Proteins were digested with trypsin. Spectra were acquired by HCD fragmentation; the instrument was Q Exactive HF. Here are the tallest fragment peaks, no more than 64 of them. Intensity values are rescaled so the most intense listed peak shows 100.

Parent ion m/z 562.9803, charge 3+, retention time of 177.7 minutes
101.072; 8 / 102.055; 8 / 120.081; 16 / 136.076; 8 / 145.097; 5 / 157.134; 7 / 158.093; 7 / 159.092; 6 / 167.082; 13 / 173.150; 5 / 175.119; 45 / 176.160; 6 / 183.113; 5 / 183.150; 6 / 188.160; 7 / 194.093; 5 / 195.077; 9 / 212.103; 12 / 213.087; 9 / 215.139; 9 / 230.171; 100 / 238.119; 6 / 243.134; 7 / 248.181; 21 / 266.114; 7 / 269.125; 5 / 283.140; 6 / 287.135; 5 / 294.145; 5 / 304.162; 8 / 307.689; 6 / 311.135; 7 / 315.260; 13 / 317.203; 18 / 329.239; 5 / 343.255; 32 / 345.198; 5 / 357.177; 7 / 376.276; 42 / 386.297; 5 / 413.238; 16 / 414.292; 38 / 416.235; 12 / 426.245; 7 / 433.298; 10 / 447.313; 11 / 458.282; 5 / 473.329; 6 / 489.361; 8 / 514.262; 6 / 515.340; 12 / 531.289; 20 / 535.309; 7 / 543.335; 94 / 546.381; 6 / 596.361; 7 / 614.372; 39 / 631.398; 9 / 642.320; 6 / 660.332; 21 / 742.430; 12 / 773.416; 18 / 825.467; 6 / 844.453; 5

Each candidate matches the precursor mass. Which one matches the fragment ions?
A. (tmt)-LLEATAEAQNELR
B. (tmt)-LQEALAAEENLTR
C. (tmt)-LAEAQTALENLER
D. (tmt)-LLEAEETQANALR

The answer is C, (tmt)-LAEAQTALENLER. b and y ions matched to peaks: 3 for A, 2 for B, 11 for C and 3 for D.

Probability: 0.99
Peak assignments:
230.171 → whole tag
543.335 → b3
175.119 → y1
614.372 → b4
414.292 → b2
343.255 → b1
660.332 → y5
531.289 → y4
773.416 → y6
315.260 → a1
515.340 → a3
742.430 → b5
215.139 → internal LE-CO
102.055 → imm(E)
304.162 → y2
101.072 → imm(Q)
357.177 → internal LEN
158.093 → y1-NH3
243.134 → internal LE
596.361 → b4-H2O
514.262 → y4-NH3
825.467 → b6-H2O
642.320 → y5-H2O
844.453 → y7
386.297 → a2
287.135 → y2-NH3